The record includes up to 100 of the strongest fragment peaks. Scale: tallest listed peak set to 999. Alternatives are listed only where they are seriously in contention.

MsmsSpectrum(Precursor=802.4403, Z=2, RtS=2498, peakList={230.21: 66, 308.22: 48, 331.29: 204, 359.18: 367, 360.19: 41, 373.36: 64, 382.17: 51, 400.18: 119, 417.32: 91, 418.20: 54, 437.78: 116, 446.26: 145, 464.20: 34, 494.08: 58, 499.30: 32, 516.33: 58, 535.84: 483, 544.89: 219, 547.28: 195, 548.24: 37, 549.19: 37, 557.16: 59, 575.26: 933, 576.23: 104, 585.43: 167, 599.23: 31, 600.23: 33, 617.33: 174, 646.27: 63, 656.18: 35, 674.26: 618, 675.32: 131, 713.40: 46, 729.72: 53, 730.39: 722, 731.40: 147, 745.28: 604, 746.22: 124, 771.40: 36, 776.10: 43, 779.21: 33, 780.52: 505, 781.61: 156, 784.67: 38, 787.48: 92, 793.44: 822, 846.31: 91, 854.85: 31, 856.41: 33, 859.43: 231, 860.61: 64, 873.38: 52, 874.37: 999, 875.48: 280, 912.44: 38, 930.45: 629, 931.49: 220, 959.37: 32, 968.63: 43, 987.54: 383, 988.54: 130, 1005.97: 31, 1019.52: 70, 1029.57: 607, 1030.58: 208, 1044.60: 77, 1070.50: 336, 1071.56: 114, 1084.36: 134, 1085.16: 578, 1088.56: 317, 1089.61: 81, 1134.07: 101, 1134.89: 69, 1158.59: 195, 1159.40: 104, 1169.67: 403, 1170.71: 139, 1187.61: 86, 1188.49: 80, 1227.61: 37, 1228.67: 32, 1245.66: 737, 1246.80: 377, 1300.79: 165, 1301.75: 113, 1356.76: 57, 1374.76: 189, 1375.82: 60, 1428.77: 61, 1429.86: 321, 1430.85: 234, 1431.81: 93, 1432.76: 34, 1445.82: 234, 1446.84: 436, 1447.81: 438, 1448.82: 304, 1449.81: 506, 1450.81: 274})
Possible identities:
- [TMT6plex]-ESEVAELTVLER: very high, 99%
Modified residues: a TMT 6/10/11-plex tag on the N-terminus | Chemical formula: C66[13C]4H119N16[15N]O25 | Theoretical neutral mass: 1602.8668 Da | Intensity explained: 65% | Backbone bonds with an ion: 11 of 11 | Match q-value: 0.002
Ion assignments: 331.29 a1; 359.18 b1; 360.19 b1 M+1; 400.18 y3-NH3; 417.32 y3; 446.26 b2; 499.30 y4-NH3; 516.33 y4; 547.28 a3; 557.16 b3-H2O; 575.26 b3; 576.23 b3 M+1; 599.23 y5-H2O; 600.23 y5-NH3; 617.33 y5; 646.27 a4; 674.26 b4; 675.32 b4 M+1; 713.40 y6-NH3; 730.39 y6; 731.40 y6 M+1; 745.28 b5; 746.22 b5 M+1; 793.44 parent-H2O^2+; 856.41 b6-H2O; 859.43 y7; 860.61 y7 M+1; 874.37 b6; 875.48 b6 M+1; 912.44 y8-H2O; 930.45 y8; 931.49 y8 M+1; 987.54 b7; 988.54 b7 M+1; 1029.57 y9; 1030.58 y9 M+1; 1070.50 b8-H2O; 1071.56 b8-H2O M+1; 1088.56 b8; 1089.61 b8 M+1; 1158.59 y10; 1159.40 y10 M+1; 1187.61 b9; 1188.49 b9 M+1; 1227.61 y11-H2O; 1245.66 y11; 1246.80 y11 M+1; 1300.79 b10; 1301.75 b10 M+1; 1429.86 b11; 1430.85 b11 M+1

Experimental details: The sample under study is from Homo sapiens. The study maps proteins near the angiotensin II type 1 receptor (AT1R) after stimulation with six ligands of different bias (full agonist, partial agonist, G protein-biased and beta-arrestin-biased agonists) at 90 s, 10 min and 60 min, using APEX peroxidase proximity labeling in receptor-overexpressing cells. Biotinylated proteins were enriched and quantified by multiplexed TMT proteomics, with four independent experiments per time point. Proteins were cut into peptides with trypsin. These are CID spectra. The fragment scans are low resolution (about ±0.5 m/z).